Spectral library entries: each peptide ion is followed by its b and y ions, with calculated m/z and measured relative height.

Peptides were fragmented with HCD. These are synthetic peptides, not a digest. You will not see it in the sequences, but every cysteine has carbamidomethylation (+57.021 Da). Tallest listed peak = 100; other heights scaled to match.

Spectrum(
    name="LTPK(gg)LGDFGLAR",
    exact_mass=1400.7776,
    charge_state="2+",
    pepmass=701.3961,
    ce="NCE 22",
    productMz=np.array([1187.653,848.462,735.378,667.414,644.854,594.330,563.330,215.139]),
    height=np.array([5.0,2.0,4.0,1.0,4.0,100.0,2.0,2.0]),
    assignment=["y_10","y_8","y_7","b_5","y_11(2+)","y_10(2+)","y_5","b_2"]
)

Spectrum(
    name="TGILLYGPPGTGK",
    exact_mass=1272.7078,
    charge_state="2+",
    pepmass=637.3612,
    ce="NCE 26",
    productMz=np.array([1002.562,889.478,776.394,718.413,661.392,613.330,556.309,501.785,498.329,459.256,388.701,385.245,362.203,305.182,272.160,204.134,159.076]),
    height=np.array([31.0,50.0,100.0,3.0,8.0,77.0,41.0,3.0,21.0,4.0,2.0,39.0,2.0,1.0,56.0,3.0,4.0]),
    assignment=["y_10","y_9","y_8","b_7","b_6","y_7","y_6","y_10(2+)","b_5","y_5","y_8(2+)","b_4","y_4","y_3","b_3","y_2","b_2"]
)

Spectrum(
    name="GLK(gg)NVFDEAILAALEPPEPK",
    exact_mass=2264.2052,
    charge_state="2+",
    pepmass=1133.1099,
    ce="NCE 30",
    productMz=np.array([1852.969,1738.926,1698.906,1639.858,1492.789,1385.742,1377.762,1314.705,1248.720,1201.621,1177.683,1088.537,1064.599,1048.057,1017.500,951.515,888.457,880.477,809.440,773.430,696.356,626.362,567.314,527.294,470.261,413.251,244.166]),
    height=np.array([5.0,5.0,4.0,22.0,12.0,5.0,8.0,5.0,10.0,7.0,10.0,6.0,22.0,5.0,4.0,16.0,5.0,15.0,7.0,9.0,9.0,17.0,100.0,4.0,6.0,23.0,9.0]),
    assignment=["y_17","y_16","b_15","y_15","y_14","b_12","y_13","b_11","y_12","b_10","y_11","b_9","y_10","y_18(2+)","b_8","y_9","b_7","y_8","y_7","b_6","y_6","b_5","y_5","b_4","y_4","b_3","y_2"]
)

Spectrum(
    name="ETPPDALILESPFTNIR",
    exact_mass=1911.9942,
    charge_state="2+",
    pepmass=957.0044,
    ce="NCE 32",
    productMz=np.array([1682.911,1585.858,1488.806,1373.779,1302.742,1189.658,1076.573,963.489,841.959,837.435,834.447,793.433,747.415,724.351,611.267,175.119]),
    height=np.array([2.0,9.0,3.0,6.0,9.0,21.0,32.0,19.0,100.0,2.0,21.0,2.0,12.0,3.0,1.0,3.0]),
    assignment=["y_15","y_14","y_13","y_12","y_11","y_10","y_9","y_8","y_15(2+)","b_8","y_7","y_14(2+)","y_6","b_7","b_6","y_1"]
)

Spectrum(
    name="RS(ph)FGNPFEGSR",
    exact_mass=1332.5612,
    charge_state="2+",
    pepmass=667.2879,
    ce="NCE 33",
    productMz=np.array([1010.469,863.401,692.336,642.240,448.215,324.107,319.172,175.119]),
    height=np.array([89.0,29.0,79.0,38.0,17.0,36.0,100.0,72.0]),
    assignment=["y_9","y_8","y_6","b_5","y_4","b_2","y_3","y_1"]
)

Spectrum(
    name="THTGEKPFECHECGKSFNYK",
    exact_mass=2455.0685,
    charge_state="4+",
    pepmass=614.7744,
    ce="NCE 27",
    productMz=np.array([901.885,853.359,739.995,706.312,658.320,601.592,600.259,340.162,239.114,147.113]),
    height=np.array([15.0,5.0,100.0,15.0,5.0,15.0,5.0,10.0,60.0,5.0]),
    assignment=["y_14(2+)","y_13(2+)","y_18(3+)","y_17(3+)","y_5","y_14(3+)","b_15(3+)","b_3","b_2","y_1"]
)

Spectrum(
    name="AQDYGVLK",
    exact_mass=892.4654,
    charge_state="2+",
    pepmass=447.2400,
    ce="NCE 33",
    productMz=np.array([822.436,694.377,579.350,416.287,411.721,359.265,315.130,290.179,260.197,200.103,147.113]),
    height=np.array([6.0,98.0,54.0,47.0,3.0,15.0,12.0,4.0,100.0,41.0,64.0]),
    assignment=["y_7","y_6","y_5","y_4","y_7(2+)","y_3","b_3","y_5(2+)","y_2","b_2","y_1"]
)